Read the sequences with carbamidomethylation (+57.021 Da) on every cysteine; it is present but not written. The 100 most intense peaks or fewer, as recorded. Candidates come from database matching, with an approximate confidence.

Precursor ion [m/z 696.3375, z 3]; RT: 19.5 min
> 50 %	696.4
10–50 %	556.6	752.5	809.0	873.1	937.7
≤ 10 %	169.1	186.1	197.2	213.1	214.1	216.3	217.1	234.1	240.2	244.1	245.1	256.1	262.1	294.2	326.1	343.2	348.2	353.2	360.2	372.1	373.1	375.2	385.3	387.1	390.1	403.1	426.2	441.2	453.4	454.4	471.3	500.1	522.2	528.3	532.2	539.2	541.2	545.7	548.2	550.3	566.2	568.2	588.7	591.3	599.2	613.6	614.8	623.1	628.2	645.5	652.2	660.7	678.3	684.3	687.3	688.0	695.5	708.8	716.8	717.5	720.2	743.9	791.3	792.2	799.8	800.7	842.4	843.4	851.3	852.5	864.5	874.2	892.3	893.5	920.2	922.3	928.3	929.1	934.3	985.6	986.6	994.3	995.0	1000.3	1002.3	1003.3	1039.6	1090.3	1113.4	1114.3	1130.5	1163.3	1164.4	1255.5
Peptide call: VNEQLALRNEEAENENSK (prob. 0.99)
Molecular formula: C84H139N27O35
Explained intensity: 27%
Protein: Centrosomal protein of 290 kDa (CEP290, O15078)
Peak assignments: y16++ (937.7), y13++ (752.5), y14++ (809.0), y15++ (873.1), y11++ (660.7), b2+ (214.1), y8+ (920.2), b3+ (343.2), y12++ (716.8), y5+ (591.3), y7+ (791.3), b2-NH3+ (197.2), y2+ (234.1), b12++ (684.3), y6+ (720.2), y3+ (348.2), a2+ (186.1), b3-NH3+ (326.1), y7+ isotope (792.2), b4+ (471.3)

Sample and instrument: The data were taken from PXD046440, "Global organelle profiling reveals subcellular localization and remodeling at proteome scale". Species listed for the study: Homo sapiens and Human coronavirus OC43. Experimental condition: strain: HEK293; material: cells. The protease used was trypsin. The fragmentation method was HCD, and the measurements were made on Orbitrap Fusion Lumos. Low-resolution MS/MS; allow 0.5 m/z on fragment masses.